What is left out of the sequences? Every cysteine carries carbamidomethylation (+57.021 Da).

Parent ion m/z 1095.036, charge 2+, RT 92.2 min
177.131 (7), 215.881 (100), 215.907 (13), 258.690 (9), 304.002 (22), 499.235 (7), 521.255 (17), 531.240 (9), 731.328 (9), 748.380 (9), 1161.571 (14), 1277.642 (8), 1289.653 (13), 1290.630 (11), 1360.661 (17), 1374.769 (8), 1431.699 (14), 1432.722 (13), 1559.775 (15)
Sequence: GVTDSAVQAAQDAVQQVAESSK
Certainty: 0.90
Chemical formula: C89H149N27O37 | Calculated monoisotopic mass: 2188.0608 Da | Intensity explained: 30% | Cleavages seen: 7 of 21 | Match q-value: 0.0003 | Protein match: Adipogenesis regulatory factor protein-like (si:ch211-59p23.1, A0AB13A846) | Organism: Danio rerio | Order taken from the database: G1-A6, A10-Q11, D12-Q15, Q16-V17, A18-K22
Peak annotations:
177.131 7 ?
215.881 100 ?
215.907 13 ?
258.690 9 ?
304.002 22 ?
499.235 7 ?
521.255 17 y5+
531.240 9 b6+
731.328 9 ?
748.380 9 y7+
1161.571 14 y11+
1277.642 8 ?
1289.653 13 ?
1290.630 11 ?
1360.661 17 y13+
1374.769 8 ?
1431.699 14 y14+
1432.722 13 ?
1559.775 15 y15+

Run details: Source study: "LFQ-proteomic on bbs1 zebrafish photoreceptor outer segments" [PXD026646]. The sample comes from Danio rerio. Sample details: material: photoreceptor outer segments (retina); genotype: bbs1 knockout; time: adult, 5 months; extract: sucrose gradient enriched outer segments. The digesting enzyme was trypsin. Instrument: Q Exactive HF (fragmentation by HCD).